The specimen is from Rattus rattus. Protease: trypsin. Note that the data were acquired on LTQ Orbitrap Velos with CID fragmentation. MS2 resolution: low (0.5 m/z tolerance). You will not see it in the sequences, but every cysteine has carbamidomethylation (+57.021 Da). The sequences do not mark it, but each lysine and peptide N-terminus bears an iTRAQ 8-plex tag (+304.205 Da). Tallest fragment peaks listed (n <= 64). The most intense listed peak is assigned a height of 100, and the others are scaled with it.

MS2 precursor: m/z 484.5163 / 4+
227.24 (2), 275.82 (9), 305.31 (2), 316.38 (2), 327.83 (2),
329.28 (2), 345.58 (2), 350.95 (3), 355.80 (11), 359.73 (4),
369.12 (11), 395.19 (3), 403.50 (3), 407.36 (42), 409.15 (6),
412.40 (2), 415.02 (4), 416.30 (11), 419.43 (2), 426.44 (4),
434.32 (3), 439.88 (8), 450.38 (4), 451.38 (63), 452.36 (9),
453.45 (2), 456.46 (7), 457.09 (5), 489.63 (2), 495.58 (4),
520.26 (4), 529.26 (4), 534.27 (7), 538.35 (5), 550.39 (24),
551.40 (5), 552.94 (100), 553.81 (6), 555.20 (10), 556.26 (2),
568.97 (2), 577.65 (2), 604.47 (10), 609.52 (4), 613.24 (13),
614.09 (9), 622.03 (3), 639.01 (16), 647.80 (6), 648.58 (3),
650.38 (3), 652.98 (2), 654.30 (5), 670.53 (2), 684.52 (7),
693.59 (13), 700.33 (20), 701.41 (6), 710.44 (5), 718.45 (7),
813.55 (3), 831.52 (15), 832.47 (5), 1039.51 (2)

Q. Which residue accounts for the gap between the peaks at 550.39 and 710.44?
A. The spacing of 160.05 matches cysteine (C) with carbamidomethylation, whose residue mass is 160.03.

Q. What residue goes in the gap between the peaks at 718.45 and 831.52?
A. The difference is 113.07, which corresponds to leucine or isoleucine (L/I), residue mass 113.08.

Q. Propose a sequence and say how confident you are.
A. NDPSLPEPACVK
Posterior probability: 0.99

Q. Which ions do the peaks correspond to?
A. 451.38: y1, 550.39: y2, 275.82: y2^2, 710.44: y3, 355.80: y3^2, 552.94: y7^2, 609.52: y8^2, 652.98: y9^2, 419.43: b1, 534.27: b2, 718.45: b4, 831.52: b5, 416.30: b5^2, 693.59: b10^2, 434.32: y1-NH3, 700.33: b4-H2O, 813.55: b5-H2O, 604.47: b9-H2O^2, 613.24: b9^2 or b3-H2O, 452.36: y1 M+1, 551.40: y2 M+1, 832.47: b5 M+1

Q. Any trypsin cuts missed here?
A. No missed cleavages.

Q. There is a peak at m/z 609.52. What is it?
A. Peak at m/z 609.52, assigned y8^2: the last 8 residues (LPEPACVK), charge 2+.

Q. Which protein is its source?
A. Asparagine--tRNA ligase, cytoplasmic (Nars1, F1LPV0, Rattus norvegicus), residues 116 to 127; the same sequence is also encoded elsewhere (other genes: 1).